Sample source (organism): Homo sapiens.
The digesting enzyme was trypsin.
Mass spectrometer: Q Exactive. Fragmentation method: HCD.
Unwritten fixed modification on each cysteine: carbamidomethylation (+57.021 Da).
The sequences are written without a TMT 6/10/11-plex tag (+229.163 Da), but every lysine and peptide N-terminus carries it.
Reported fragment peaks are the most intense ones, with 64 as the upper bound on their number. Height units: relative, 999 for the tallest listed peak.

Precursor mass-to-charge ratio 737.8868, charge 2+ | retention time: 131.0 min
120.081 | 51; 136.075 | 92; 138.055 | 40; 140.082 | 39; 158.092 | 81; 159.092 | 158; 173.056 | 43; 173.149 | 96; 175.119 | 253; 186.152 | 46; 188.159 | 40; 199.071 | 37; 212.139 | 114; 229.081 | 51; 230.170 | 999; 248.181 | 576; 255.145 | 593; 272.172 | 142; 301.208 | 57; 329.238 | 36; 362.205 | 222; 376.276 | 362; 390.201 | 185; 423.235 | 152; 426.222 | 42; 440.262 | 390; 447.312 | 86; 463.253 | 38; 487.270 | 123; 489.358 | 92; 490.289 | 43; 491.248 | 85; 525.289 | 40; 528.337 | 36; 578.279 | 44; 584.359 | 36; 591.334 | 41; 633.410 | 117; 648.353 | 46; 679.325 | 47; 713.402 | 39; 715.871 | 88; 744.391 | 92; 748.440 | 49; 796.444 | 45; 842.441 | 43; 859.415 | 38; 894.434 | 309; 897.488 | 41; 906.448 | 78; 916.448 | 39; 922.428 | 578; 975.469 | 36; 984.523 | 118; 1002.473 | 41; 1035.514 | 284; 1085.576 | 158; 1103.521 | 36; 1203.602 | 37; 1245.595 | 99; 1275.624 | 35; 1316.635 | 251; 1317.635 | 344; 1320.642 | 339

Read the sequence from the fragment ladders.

Precursor at m/z 737.8868 and 2+, hence neutral mass 1473.759 Da.

With water plus a proton (19.018) as the starting point, the y ladder from the C-terminus reads:
y1 175.119: +156.101 = R
y2 272.172: +97.053 = P
y4 440.262: +168.090 = a gap consistent with A + P
y 796.444: +356.182 = an unread stretch
y 897.488: +101.044 = T
y 984.523: +87.035 = S
y 1085.576: +101.053 = T
Delta mass, final y ion to intact peptide (MH+): 389.19 = C(+57.02) with the terminal +229.16

Series: b; read from: N-terminus; start: a proton (1.007):
b1 390.201: +389.194 = C(+57.02) with the terminal +229.16
b2 491.248: +101.047 = T
b3 578.279: +87.031 = S
b4 679.325: +101.046 = T
b6 922.428: +243.103 = a gap consistent with D + Q, or E + N, or G + W
b7 1035.514: +113.086 = L/I
b9 1203.602: +168.088 = a gap consistent with A + P
The last b ion falls 253.15 short of MH+ minus water, which corresponds to a gap consistent with P + R

That gives CTST[gap 243.103]L[gap 168.088]PR; these steps do not settle the rest. Leu and Ile weigh the same, so both are written L.

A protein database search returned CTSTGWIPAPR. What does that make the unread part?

GW accounts for the 243.103 gap (calc. 243.101).
PA accounts for the 168.088 gap (calc. 168.090).
Calculated mass 1473.760 Da; observed 1473.759 Da.

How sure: almost certain
Marked peaks:
cleaved tag	230.170
y2-NH3	255.145
b6	922.428
y4	440.262
a6	894.434
b7	1035.514
y1	175.119
a1	362.205
b1	390.201
y10	1085.576
immonium W	159.092
y4-NH3	423.235
y2	272.172
y9	984.523
b2	491.248
y1-NH3	158.092
b4	679.325
y7	796.444
b3	578.279
y8	897.488
a2	463.253
b9	1203.602